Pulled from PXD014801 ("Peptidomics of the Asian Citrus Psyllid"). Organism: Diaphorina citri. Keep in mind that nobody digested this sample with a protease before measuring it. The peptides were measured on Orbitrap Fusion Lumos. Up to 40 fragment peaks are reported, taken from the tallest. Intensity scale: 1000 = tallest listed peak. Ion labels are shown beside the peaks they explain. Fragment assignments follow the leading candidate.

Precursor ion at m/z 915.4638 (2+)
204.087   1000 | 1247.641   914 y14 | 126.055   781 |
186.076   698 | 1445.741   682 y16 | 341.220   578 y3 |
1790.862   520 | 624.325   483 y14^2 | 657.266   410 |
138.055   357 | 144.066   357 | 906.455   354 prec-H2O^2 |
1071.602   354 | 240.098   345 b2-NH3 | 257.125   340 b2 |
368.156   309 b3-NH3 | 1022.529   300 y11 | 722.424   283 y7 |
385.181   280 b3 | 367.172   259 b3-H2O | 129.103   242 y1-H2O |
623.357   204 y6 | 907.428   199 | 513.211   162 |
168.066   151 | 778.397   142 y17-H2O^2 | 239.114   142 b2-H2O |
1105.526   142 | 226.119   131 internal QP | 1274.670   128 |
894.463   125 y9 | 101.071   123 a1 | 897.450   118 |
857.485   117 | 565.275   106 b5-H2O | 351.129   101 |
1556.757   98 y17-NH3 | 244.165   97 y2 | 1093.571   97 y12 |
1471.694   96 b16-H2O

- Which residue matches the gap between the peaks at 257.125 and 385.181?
  Measured gap 128.056 versus residue mass 128.059: a match to glutamine (Q).

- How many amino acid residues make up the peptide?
  A total of 19 residues.

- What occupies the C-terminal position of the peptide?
  Lysine (K)

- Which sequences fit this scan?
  {"QQQPTPGAGAGDVGPQPPK": "firm"}

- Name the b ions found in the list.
  b2 and b3.

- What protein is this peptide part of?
  Glutenin, high molecular weight subunit PW212 (LOC108253505, A0A1S4ELP8), residues 118 to 136.